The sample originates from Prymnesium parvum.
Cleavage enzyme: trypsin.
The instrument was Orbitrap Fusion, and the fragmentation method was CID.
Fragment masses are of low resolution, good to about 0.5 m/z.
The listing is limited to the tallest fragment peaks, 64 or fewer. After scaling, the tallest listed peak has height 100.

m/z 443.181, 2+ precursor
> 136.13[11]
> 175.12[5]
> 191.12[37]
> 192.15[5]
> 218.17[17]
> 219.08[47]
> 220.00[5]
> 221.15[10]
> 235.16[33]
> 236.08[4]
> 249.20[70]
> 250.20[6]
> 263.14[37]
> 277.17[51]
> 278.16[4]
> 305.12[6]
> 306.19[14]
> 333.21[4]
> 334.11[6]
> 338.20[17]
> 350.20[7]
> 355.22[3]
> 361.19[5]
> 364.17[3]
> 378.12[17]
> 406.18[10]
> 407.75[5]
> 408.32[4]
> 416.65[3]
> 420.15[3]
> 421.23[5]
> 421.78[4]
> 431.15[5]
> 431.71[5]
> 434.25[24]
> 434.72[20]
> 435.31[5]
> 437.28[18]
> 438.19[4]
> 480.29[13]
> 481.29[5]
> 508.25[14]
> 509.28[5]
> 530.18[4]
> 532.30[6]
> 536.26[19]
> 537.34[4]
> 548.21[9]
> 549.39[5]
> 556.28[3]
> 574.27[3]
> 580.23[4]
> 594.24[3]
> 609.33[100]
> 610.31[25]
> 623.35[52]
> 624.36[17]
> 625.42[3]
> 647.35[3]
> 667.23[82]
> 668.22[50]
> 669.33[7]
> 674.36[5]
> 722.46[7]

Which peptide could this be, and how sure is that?
AFMDDMR
Match confidence: secure, 99%

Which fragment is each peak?
175.12  y_1
191.12  a_2
219.08  b_2
306.19  y_2
350.20  b_3
421.23  y_3
434.25  prec-H2O++
536.26  y_4
537.34  y_4 isotope
580.23  b_5
667.23  y_5